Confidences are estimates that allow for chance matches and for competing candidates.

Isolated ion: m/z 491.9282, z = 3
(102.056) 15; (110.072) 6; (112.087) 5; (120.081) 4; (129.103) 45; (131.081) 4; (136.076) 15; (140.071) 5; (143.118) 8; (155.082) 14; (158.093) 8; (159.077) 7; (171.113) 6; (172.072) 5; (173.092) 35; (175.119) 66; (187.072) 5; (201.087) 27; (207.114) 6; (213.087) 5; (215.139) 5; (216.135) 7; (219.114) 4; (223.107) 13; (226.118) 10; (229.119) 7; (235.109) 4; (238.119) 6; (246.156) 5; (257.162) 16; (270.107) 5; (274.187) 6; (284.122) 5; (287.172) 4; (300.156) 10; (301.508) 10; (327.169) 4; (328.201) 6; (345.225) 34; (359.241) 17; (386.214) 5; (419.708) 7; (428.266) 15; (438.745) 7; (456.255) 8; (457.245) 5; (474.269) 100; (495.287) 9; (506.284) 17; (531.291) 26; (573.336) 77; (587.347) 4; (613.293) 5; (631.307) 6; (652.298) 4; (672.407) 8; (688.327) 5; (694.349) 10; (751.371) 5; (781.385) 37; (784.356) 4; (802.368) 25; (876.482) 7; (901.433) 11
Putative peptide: SKGEAGTGNVVEAVR (secure)
Modifications: none; Formula: C60H104N20O23; Calculated mass: 1472.7583 Da; Mass error: +3.0 ppm; Share of listed intensity explained: 61%; Bonds covered: 9 of 14; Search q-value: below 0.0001; Taxon: Streptomyces peucetius; Stretches of unproven order: S1-K2, G3-T7
Fragment assignments: 175.119 is y1, 274.187 is y2, 345.225 is y3, 474.269 is y4, 573.336 is y5, 287.172 is y5++, 672.407 is y6, 216.135 is b2, 631.307 is b7, 688.327 is b8, 802.368 is b9, 901.433 is b10, 158.093 is y1-NH3, 257.162 is y2-NH3, 328.201 is y3-NH3, 456.255 is y4-H2O, 457.245 is y4-NH3, 613.293 is b7-H2O, 784.356 is b9-H2O, 131.081 is int. GT-CO, 143.118 is int. AV-CO, 159.077 is int. GT, 171.113 is int. AV, 172.072 is int. GN, 173.092 is int. EA-CO, 187.072 is int. GE, 201.087 is int. EA, 229.119 is int. VE, 300.156 is int. VEA, 102.056 is imm(E), 112.087 is imm(R-NH3)

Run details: The specimen is from Streptomyces peucetius subsp. caesius. Cleaved with trypsin. How were the spectra acquired? On Q Exactive HF, using HCD.